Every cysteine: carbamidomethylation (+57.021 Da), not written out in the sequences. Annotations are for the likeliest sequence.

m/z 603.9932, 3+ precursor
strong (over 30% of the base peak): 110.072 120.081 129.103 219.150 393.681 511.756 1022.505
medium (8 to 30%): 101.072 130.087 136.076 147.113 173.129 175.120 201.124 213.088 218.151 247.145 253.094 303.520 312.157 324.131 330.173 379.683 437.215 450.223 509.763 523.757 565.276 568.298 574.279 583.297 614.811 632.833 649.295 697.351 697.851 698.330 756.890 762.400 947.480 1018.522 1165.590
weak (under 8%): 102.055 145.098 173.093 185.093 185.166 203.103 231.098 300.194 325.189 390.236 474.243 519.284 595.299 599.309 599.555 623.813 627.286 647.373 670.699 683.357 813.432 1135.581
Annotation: imm(E) = 102.055; imm(H) = 110.072; imm(F) = 120.081; y1 = 175.120; a2 = 219.150; b2 = 247.145; TVV internal = 300.194; LPN internal = 325.189; y9++ = 511.756; y10++ = 568.298; y5 = 627.286; y6 = 698.330; y9 = 1022.505; y10 = 1135.581
Top candidate: FVETVVLPNIAHEADR [fairly high]
Mods: none | Mass error: +8.6 ppm | Cleavages seen: 6 of 15 | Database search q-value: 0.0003 | Source protein: Stage IV sporulation protein A (spoIVA, A0ABT6TF68) | Position in protein: 37-52 | Measured neutral mass: 1808.958 Da | Order not fixed by the main ion series: F1-V2, E3-V6, P8-I10, H12-D15

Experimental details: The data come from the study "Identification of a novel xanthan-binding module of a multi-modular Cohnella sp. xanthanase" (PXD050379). The sample derives from Cohnella sp. Conditions of this sample: strain: 56 VKM B-36720; genome: JAZDQE000000000; material: culture supernatant (secretome); extract: in-gel tryptic digest. Protease used: trypsin. Instrument used: Q Exactive HF. Fragmentation used: HCD.